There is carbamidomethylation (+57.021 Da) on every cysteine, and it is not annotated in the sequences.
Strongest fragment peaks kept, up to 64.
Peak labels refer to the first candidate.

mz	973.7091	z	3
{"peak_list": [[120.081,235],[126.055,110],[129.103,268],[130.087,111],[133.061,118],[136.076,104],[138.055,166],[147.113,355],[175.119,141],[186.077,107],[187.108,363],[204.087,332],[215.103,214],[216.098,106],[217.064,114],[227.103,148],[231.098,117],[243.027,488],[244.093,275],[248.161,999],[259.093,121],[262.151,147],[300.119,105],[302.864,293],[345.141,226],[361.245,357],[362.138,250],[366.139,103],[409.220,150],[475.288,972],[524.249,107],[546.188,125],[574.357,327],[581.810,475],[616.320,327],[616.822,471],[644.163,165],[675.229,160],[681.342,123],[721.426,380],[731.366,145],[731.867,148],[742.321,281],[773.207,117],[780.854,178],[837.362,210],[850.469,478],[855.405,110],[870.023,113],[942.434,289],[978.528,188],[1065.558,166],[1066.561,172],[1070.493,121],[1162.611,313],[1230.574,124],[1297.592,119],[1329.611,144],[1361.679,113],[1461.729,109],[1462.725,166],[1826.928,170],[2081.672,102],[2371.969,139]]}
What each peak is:
Imm-F	120.081
y1-H2O	129.103
y1-NH3	130.087
y1	147.113
a2	187.108
b2	215.103
internal TN	216.098
internal ET	231.098
internal NE	244.093
y2	248.161
internal EE	259.093
internal ETN	345.141
y3	361.245
b3	362.138
y4	475.288
b5-H3PO4	546.188
y5	574.357
y10++	581.810
y11-H3PO4++	616.320
y11-H3PO4++ 13C	616.822
b5	644.163
b6-H3PO4	675.229
y6	721.426
y13-H3PO4++	731.366
y13-H3PO4++ 13C	731.867
b6	773.207
y7	850.469
y8	978.528
y9	1065.558
y9 13C	1066.561
y10	1162.611
y11	1329.611
y13-H3PO4	1461.729
y13-H3PO4 13C	1462.725
Proposed peptide: DVM[+15.9949]S[+79.9663]DETNNEETES[+79.9663]PSQEFVNITK 98%
PTMs: oxidation on M3, phosphorylation on S4 and phosphorylation on S14; Elemental formula: C112H177N29O56P2S; Calculated monoisotopic mass: 2918.1090 Da; Precursor error: -1.2 ppm; Backbone bonds with an ion: 15 of 23; Source protein: Microtubule-associated protein 1B (MAP1B, P46821); Species: Homo sapiens; Order taken from the database: D1-V2, S4-D5, T7-E13

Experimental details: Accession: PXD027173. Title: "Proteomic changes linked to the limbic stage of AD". Sample organism: Homo sapiens. Sample conditions: material: brain tissue, entorhinal cortex; clinical group: Alzheimer's disease (Braak stage III-IV); extract: Fe(III)-IMAC phosphopeptide enrichment. For digestion, trypsin was used. Tandem mass spectra were obtained on Q Exactive HF by means of HCD fragmentation.